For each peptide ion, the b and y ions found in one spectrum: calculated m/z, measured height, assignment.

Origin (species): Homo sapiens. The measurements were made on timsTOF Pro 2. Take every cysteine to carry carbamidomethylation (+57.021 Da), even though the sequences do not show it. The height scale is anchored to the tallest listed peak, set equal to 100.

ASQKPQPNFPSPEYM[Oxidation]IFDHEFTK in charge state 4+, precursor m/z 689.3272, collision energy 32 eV
320.674: 55 "b6++"
499.756: 61 "b9++"
524.271: 23 "y4+"
640.325: 36 "b12++"
640.341: 7 "b6+"
738.329: 50 "y11++"
776.357: 23 "y6+"
786.856: 33 "y12++"
830.372: 33 "y13++"
851.437: 34 "b8+"
878.898: 100 "y14++"
923.426: 35 "y7+"
952.432: 58 "y15++"
998.505: 27 "b9+"
1036.510: 53 "y8+"

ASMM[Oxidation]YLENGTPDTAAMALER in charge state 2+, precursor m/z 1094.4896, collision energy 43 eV
417.246: 26 "y3+"
437.152: 57 "b4+"
488.283: 75 "y4+"
619.323: 22 "y5+"
690.360: 23 "y6+"
713.300: 37 "b6+"
761.397: 100 "y7+"
842.342: 24 "b7+"
956.385: 65 "b8+"
1013.407: 39 "b9+"
1074.525: 87 "y10+"
1114.454: 49 "b10+"
1346.637: 56 "y13+"
1475.679: 31 "y14+"

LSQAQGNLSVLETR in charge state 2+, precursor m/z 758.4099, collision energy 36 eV
276.167: 31 "y2+"
329.182: 26 "b3+"
400.219: 55 "b4+"
405.209: 42 "y3+"
518.293: 43 "y4+"
528.278: 24 "b5+"
585.299: 33 "b6+"
617.362: 25 "y5+"
699.342: 5 "b7+"
704.394: 65 "y6+"
812.426: 57 "b8+"
817.478: 26 "y7+"
899.458: 13 "b9+"
931.521: 46 "y8+"
988.542: 67 "y9+"
998.527: 21 "b10+"
1111.611: 23 "b11+"
1116.601: 100 "y10+"
1187.638: 26 "y11+"
1315.696: 5 "y12+"

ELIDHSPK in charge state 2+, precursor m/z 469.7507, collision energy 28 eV
244.166: 45 "y2+"
331.198: 41 "y3+"
468.257: 42 "y4+"
471.245: 44 "b4+"
583.283: 100 "y5+"
608.304: 35 "b5+"
695.336: 10 "b6+"
696.367: 97 "y6+"
792.389: 25 "b7+"
809.452: 42 "y7+"

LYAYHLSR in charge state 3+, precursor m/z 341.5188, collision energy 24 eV
256.651: 16 "y4++"
262.151: 23 "y2+"
338.182: 45 "y5++"
373.701: 25 "y6++"
375.235: 61 "y3+"
455.233: 17 "y7++"
512.294: 47 "y4+"
648.314: 11 "b5+"
675.357: 100 "y5+"
746.394: 17 "y6+"